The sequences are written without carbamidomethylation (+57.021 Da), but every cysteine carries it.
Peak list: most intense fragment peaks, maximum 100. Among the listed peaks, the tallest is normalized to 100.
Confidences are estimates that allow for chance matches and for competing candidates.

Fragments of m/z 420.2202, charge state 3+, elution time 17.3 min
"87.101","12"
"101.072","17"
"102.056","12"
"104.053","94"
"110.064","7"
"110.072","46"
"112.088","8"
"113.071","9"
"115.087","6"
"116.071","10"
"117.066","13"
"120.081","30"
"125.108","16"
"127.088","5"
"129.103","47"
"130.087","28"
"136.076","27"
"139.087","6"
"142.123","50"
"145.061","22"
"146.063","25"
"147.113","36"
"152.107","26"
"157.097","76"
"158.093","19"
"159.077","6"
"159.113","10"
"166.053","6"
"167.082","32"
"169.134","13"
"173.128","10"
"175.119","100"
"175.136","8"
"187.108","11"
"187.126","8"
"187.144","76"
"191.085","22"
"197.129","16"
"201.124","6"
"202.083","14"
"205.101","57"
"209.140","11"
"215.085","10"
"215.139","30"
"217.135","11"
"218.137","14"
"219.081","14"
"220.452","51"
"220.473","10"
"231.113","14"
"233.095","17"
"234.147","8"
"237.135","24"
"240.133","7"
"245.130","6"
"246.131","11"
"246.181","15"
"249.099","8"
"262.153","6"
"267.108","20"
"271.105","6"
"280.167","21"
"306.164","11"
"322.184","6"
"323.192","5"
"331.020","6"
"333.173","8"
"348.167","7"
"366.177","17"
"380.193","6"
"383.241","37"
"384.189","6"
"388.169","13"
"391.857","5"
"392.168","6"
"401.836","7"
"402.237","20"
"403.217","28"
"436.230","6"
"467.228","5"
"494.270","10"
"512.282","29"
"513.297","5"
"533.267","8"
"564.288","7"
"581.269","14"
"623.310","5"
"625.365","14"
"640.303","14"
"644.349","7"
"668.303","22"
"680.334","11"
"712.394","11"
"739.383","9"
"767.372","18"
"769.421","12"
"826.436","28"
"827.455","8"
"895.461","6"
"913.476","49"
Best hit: LTMSGGSIEHVK (prob. 0.99)
PTMs: none
Elemental formula: C53H91N15O18S
Error: +0.0 ppm
Intensity explained: 35%
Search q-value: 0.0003
Precursor neutral mass: 1257.639 Da
Peak labels: 147.113 is y1, 246.181 is y2, 383.241 is y3, 512.282 is y4, 625.365 is y5, 712.394 is y6, 769.421 is y7, 826.436 is y8, 913.476 is y9, 215.139 is b2, 129.103 is y1-H2O, 130.087 is y1-NH3, 494.270 is y4-H2O, 895.461 is y9-H2O, 197.129 is b2-H2O, 187.144 is a2, 202.083 is SGG internal, 348.167 is EHV-H2O internal, 366.177 is EHV internal, 380.193 is IEH internal, 467.228 is SIEH internal, 102.056 is imm(E), 104.053 is imm(M), 110.072 is imm(H)

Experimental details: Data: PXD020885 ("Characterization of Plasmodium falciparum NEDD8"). Sample from Saccharomyces cerevisiae. Experimental condition: strain: BY4741; material: anti-HA immunoprecipitate of cell lysate; genotype: rub1 deletion expressing HA-tagged P. falciparum NEDD8; treatment: anti-HA immunoprecipitation; medium: YPD; extract: in-gel tryptic digest. Proteolysis: trypsin. Measured on Q Exactive HF (HCD).